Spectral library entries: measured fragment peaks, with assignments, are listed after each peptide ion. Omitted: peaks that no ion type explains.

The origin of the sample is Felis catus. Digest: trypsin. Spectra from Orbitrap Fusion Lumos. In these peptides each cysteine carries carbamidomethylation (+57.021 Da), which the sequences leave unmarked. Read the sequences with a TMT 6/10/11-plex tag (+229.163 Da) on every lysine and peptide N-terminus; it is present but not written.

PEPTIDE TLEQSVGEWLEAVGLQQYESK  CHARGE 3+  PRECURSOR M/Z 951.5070
136.075 15 imm(Y)
159.091 48 imm(W)
230.170 61 whole tag
373.150 21 GEW internal
376.274 60 y1
463.308 35 y2
573.341 18 b3
592.349 31 y3
755.412 56 y4
788.436 36 b5
883.471 31 y5
944.529 24 b7
1073.567 100 b8
1181.638 36 y8
Confidence: confident, 99%

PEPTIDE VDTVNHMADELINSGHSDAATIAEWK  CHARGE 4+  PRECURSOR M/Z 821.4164
110.071 89 imm(H)
159.091 12 imm(W)
230.170 32 whole tag
376.276 58 y1
439.732 8 b6-NH3++
444.265 12 b2
448.246 60 b6++
505.254 7 b7-NH3++
513.767 17 b7++
545.315 18 b3
549.285 21 b8++
562.355 66 y2
606.799 30 b9++
644.382 29 b4
671.320 58 b10++
673.388 9 y3-H2O
691.398 46 y3
722.344 21 b18+++
727.861 18 b11++
728.363 25 b11++ isotope
730.430 11 a5
758.425 100 b5
762.432 71 y4
875.515 25 y5
895.481 11 b6
976.567 26 y6
1047.604 13 y7
1129.077 7 y19++
1129.569 13 y19++ isotope
1195.572 10 b9-NH3
1196.068 26 b21-NH3++
1233.666 8 y9
1320.698 14 y10
Confidence: confident, 99%

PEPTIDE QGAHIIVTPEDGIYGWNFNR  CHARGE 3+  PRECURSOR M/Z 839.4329
110.071 21 imm(H)
120.080 4 imm(F)
136.075 5 imm(Y)
159.091 3 imm(W)
227.103 7 PE internal
230.170 8 whole tag
312.177 100 b4++
342.129 9 PED internal
368.719 52 b5++
399.152 4 PEDG internal
411.263 8 IVTP internal
425.261 31 b6++
458.292 5 a3
474.795 11 b7++
486.287 33 b3
516.311 7 b8-H2O++
595.352 6 a4
623.347 58 b4
708.435 5 a5
736.430 22 b5
793.374 15 y6
849.517 12 b6
948.584 10 b7
956.438 26 y7
1049.631 4 b8
1126.542 31 y9
1241.572 14 y10
1449.650 4 y12-H2O
1467.663 40 y12
1568.715 9 y13
Confidence: confident, 99%